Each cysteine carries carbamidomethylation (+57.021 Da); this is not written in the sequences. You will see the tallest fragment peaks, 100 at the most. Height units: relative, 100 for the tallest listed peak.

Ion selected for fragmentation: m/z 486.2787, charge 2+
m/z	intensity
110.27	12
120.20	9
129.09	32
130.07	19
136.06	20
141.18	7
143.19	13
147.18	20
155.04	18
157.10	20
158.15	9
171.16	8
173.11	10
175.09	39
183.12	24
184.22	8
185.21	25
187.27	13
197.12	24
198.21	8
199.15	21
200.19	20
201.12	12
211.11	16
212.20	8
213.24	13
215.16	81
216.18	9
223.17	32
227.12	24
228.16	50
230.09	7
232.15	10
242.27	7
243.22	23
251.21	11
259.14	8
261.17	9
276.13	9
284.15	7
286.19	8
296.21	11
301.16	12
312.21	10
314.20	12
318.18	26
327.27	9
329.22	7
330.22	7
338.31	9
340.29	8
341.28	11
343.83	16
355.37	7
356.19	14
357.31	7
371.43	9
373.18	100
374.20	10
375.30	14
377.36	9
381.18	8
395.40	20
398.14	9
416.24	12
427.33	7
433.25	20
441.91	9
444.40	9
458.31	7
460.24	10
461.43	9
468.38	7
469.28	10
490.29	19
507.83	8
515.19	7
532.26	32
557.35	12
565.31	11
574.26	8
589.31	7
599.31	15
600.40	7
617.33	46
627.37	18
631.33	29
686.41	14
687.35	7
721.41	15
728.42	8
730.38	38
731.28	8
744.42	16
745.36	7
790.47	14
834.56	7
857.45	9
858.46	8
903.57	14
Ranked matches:
- INLVVDNGK, 0.99
Monoisotopic mass: 970.5447 Da | Intensity explained: 24% | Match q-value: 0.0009 | From protein: Formate dehydrogenase H (fdhF, P07658) | Protein's organism: Escherichia coli | Order not shown by the fragments: I1-N2, N7-G8
Ions assigned:
373.18  y7++
228.16  b2
532.26  y5
129.09  y1-H2O
631.33  y6
318.18  y3
433.25  y4
147.18  y1
744.42  y7
211.11  b2-NH3
301.16  y3-NH3
341.28  b3
745.36  y7 isotope
515.19  y5-NH3

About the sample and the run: Taxon: Escherichia coli. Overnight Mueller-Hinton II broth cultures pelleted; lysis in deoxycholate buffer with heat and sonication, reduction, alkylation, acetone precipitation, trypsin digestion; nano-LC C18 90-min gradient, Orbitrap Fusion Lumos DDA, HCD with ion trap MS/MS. Sample conditions: material: cell pellet; medium: Mueller-Hinton II broth; time: overnight culture. The digesting enzyme was trypsin. The measurements used Orbitrap Fusion Lumos as the mass spectrometer and HCD for fragmentation. MS2 resolution: low (0.5 m/z tolerance).